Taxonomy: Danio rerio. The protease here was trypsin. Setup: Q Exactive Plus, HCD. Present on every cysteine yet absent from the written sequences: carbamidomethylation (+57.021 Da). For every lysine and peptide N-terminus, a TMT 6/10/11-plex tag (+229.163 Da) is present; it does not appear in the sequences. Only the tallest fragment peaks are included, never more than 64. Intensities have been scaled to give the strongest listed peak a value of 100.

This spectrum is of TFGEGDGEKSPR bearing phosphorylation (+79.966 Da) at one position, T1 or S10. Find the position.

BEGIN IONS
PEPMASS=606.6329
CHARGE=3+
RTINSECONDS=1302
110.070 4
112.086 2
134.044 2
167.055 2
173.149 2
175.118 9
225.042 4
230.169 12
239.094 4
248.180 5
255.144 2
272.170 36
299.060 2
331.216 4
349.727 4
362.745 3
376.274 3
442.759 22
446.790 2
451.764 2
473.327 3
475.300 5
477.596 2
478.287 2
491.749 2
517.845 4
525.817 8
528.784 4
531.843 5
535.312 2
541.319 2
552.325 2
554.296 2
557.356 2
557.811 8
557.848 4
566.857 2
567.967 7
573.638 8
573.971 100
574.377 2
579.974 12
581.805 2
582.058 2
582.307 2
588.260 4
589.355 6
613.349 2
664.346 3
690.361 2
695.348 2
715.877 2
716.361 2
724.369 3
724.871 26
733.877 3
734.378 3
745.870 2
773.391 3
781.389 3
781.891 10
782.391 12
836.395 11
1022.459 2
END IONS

The peptide is TFGEGDGEKS(+79.97)PR, with the modification on S10. b1 at 331.216, b4 at 664.346 and b6 at 836.395 will fit S10 but will not fit T1.

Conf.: very high, 99%
Fragment ions: 112.086 -> imm(R-NH3) | 175.118 -> y1 | 230.169 -> cleaved tag | 255.144 -> y2-NH3 | 272.170 -> y2 | 331.216 -> b1 | 349.727 -> y4-H3PO4(2+) | 442.759 -> y6-H3PO4(2+) | 478.287 -> b2 | 491.749 -> y6(2+) | 528.784 -> y8-H3PO4(2+) | 573.971 -> precursor-H3PO4(3+) | 664.346 -> b4 | 690.361 -> b9(2+) | 695.348 -> y11-H3PO4(2+) | 724.871 -> b10-H3PO4(2+) | 773.391 -> b11-H3PO4(2+) | 836.395 -> b6 | 1022.459 -> b8